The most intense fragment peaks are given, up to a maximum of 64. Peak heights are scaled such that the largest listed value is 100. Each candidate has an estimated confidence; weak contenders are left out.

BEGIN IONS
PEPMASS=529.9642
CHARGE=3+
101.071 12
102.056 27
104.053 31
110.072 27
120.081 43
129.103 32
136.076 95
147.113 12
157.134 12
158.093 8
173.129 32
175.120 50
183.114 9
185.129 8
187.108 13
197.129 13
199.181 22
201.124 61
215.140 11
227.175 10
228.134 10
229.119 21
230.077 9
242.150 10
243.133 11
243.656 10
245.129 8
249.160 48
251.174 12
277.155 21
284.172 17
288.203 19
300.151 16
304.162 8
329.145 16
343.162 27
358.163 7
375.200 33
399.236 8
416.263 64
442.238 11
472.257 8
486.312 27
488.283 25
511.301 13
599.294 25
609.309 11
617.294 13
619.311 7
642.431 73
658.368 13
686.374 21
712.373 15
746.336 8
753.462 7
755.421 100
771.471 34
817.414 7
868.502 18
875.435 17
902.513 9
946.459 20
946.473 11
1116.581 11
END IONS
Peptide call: TVKDLEMELIQLR
Confidence: 0.99
Modified residues: none
Elemental formula: C69H122N18O22S
Monoisotopic mass: 1586.8702 Da
Precursor error: +0.4 ppm
Share of listed intensity explained: 35%
Bond coverage: 7 of 12
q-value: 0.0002
Annotation: {"y1 +R": 175.12, "y2 +L": 288.20, "y3 +Q": 416.26, "y5 +LI": 642.43, "y6 +E": 771.47, "y7 +M": 902.51, "b2 +TV": 201.12, "b6": 686.37, "b7 +M": 817.41, "b8 +E": 946.46, "y1-NH3": 158.09, "y3-NH3": 399.24, "y6-H2O": 753.46, "b2-H2O": 183.11, "a2": 173.13, "DLE internal": 358.16, "Q immonium": 101.07, "E immonium": 102.06, "M immonium": 104.05}

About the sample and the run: The analysed material came from Trypanosoma brucei. Sample details: material: cells; time: bloodstream form. The digestion used trypsin. Data were collected on Q Exactive. The peak lists were processed by MaxQuant, which moves fragments of known charge to their 1+ m/z.